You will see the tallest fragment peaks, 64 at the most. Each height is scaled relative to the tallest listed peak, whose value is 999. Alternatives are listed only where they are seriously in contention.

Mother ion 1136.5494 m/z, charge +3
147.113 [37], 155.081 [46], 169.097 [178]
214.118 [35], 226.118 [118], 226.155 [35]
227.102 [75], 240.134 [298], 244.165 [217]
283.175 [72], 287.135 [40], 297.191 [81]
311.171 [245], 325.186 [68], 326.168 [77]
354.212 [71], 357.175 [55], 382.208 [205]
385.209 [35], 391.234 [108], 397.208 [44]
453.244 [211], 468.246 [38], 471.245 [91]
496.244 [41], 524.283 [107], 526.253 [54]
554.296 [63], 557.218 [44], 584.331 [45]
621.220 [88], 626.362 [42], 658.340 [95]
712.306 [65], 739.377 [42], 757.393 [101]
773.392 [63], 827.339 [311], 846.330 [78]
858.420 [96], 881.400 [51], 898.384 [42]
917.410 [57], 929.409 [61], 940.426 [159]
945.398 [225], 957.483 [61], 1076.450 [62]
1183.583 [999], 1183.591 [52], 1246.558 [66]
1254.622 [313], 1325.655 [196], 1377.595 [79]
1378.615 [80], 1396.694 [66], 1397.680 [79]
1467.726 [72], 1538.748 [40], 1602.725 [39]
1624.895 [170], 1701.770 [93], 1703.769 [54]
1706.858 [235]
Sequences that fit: {"IQDVGLMPMGGM(+15.99)MPGAVPAAAAAAPEVAEGEDIPK": "toss-up, 50%", "IQDVGLMPM(+15.99)GGMMPGAVPAAAAAAPEVAEGEDIPK": "toss-up, 40%"}
Same sequence; the site is what is uncertain.
Measured neutral mass: 3406.626 Da
Fragment assignments for the leading candidate:
147.113 [37] "y1", 155.081 [46] "int. PG", 169.097 [178] "int. PA"
214.118 [35] "int. AAA", 226.118 [118] "int. PGA", 226.155 [35] "y2-H2O"
227.102 [75] "int. PE", 240.134 [298] "int. PAA", 244.165 [217] "y2"
283.175 [72] "unknown", 287.135 [40] "unknown", 297.191 [81] "unknown"
311.171 [245] "int. PAAA", 325.186 [68] "int. PGAV", 326.168 [77] "int. PEV"
354.212 [71] "unknown", 357.175 [55] "b3", 382.208 [205] "int. PAAAA"
385.209 [35] "int. DVGL", 391.234 [108] "unknown", 397.208 [44] "int. APEV"
453.244 [211] "int. PAAAAA", 468.246 [38] "unknown", 471.245 [91] "unknown"
496.244 [41] "b5-NH3", 524.283 [107] "unknown", 526.253 [54] "int. PEVAE"
554.296 [63] "unknown", 557.218 [44] "unknown", 584.331 [45] "unknown"
621.220 [88] "int. PMGGM(+15.99)M", 626.362 [42] "unknown", 658.340 [95] "y6"
712.306 [65] "unknown", 739.377 [42] "b7-H2O", 757.393 [101] "b7"
773.392 [63] "unknown", 827.339 [311] "unknown", 846.330 [78] "unknown"
858.420 [96] "y8", 881.400 [51] "unknown", 898.384 [42] "unknown"
917.410 [57] "unknown", 929.409 [61] "unknown", 940.426 [159] "unknown"
945.398 [225] "unknown", 957.483 [61] "y9", 1076.450 [62] "unknown"
1183.583 [999] "y11", 1183.591 [52] "unknown", 1246.558 [66] "b12"
1254.622 [313] "y12", 1325.655 [196] "y13", 1377.595 [79] "b13"
1378.615 [80] "unknown", 1396.694 [66] "y14", 1397.680 [79] "unknown"
1467.726 [72] "y15", 1538.748 [40] "y16", 1602.725 [39] "b16"
1624.895 [170] "unknown", 1701.770 [93] "b17", 1703.769 [54] "unknown"
1706.858 [235] "y18"

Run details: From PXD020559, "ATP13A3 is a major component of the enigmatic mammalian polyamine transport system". Species of origin: Cricetulus griseus. Conditions of this sample: strain: CHO cells; material: cells; extract: membrane fraction. The enzyme used for digestion was trypsin. Instrument for these spectra: Q Exactive HF. Peaks come from MaxQuant's processed lists, in which most multiply charged fragments are given as 1+.